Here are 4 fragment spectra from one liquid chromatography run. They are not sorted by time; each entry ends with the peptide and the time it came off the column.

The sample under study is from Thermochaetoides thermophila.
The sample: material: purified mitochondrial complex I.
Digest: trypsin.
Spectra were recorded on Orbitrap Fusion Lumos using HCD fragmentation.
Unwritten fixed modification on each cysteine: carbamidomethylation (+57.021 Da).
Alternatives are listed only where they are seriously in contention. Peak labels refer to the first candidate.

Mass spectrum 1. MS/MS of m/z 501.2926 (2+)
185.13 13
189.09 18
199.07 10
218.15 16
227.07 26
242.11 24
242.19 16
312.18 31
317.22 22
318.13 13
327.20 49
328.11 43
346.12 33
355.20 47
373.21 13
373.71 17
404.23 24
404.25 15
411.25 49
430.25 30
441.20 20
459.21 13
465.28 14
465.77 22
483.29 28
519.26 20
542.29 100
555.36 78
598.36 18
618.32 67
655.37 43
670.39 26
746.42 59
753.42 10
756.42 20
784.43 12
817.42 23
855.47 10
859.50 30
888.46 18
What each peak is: {"218.15": "y2 +AK", "404.23": "y3 +W", "519.26": "y4 +D", "618.32": "y5 +V", "746.42": "y6 +K", "373.71": "y6^2+", "859.50": "y7 +L", "430.25": "y7^2+", "465.77": "y8^2+ +A", "598.36": "b6", "784.43": "b7 +W", "855.47": "b8 +A"}
Top candidate: AALKVDWAK (firm, 99%)
RT (min): 30.9

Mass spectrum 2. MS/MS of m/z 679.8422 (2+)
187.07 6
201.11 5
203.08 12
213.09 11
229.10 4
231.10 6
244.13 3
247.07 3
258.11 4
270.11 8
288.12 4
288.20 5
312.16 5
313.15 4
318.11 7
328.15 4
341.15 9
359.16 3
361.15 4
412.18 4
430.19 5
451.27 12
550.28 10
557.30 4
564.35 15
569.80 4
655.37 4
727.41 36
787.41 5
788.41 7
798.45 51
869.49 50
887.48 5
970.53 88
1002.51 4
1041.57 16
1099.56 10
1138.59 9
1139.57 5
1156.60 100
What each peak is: {"288.20": "y2 +IR", "451.27": "y3 +Y", "564.35": "y4 +I", "727.41": "y5 +Y", "798.45": "y6 +A", "869.49": "y7 +A", "970.53": "y8 +T", "1041.57": "y9 +A", "1156.60": "y10 +N(deam)", "203.08": "b2 +AM", "318.11": "b3 +N(deam)", "1138.59": "y10-18", "1139.57": "y10-17", "569.80": "y10-18^2+", "187.07": "int. N(deam)A", "244.13": "int. ATA", "247.07": "int. MN(deam)", "270.11": "int. N(deam)AT-18", "288.12": "int. N(deam)AT", "359.16": "int. N(deam)ATA"}
Top candidate: AMN(deam)ATAAYIYIR (firm, 99%)
RT (min): 41.0

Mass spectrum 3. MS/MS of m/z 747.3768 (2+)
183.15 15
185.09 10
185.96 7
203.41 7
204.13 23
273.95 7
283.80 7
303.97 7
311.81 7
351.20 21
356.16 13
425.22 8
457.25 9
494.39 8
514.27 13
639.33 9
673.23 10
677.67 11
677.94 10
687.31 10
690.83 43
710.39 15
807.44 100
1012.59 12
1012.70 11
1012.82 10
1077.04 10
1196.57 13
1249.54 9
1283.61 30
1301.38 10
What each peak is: {"204.13": "y2 +GK", "351.20": "y3 +F", "514.27": "y4 +Y", "710.39": "y6 +PV", "807.44": "y7 +P", "1196.57": "y11", "1283.61": "y12 +S", "690.83": "y13^2+ +P", "687.31": "b7", "183.15": "a2", "185.09": "int. PS", "356.16": "int. PSGN", "425.22": "int. MPPV", "457.25": "int. PPVY"}
Top candidate: LPSGNSMPPVYFGK (firm, 99%)
RT (min): 39.3

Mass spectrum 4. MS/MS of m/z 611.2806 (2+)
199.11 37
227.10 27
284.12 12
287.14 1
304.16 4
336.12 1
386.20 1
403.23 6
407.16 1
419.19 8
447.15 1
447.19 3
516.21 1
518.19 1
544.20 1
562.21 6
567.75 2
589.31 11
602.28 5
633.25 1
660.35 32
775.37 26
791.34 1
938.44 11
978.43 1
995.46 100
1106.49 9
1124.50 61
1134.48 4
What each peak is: {"304.16": "y2 +ER", "403.23": "y3 +V", "589.31": "y4 +W", "660.35": "y5 +A", "775.37": "y6 +D", "938.44": "y7 +Y", "995.46": "y8 +G", "1124.50": "y9 +E", "227.10": "b2 +PE", "284.12": "b3 +G", "447.19": "b4 +Y", "562.21": "b5 +D", "633.25": "b6 +A", "287.14": "y2-17", "386.20": "y3-17", "978.43": "y8-17", "1106.49": "y9-18", "544.20": "b5-18", "199.11": "a2", "419.19": "a4", "602.28": "precursor-18^2+", "336.12": "int. GYD", "407.16": "int. GYDA"}
Top candidate: PEGYDAWVER (firm, 99%)
RT (min): 48.6